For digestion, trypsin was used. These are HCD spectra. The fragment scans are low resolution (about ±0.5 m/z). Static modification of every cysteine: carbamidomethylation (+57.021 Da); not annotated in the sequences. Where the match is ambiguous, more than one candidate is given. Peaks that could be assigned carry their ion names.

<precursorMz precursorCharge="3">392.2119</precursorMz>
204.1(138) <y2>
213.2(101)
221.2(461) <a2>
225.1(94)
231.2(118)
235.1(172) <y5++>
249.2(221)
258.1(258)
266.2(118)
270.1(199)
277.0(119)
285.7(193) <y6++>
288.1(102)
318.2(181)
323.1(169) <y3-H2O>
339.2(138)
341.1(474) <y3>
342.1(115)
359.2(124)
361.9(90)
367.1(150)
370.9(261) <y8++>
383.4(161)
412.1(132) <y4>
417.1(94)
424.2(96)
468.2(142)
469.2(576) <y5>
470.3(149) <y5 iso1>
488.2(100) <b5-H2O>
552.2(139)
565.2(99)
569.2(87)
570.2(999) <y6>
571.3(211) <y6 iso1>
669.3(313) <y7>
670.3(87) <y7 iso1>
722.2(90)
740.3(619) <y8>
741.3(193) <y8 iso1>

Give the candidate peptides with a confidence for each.
  FTSVAVTGAHGK [confident, 99%]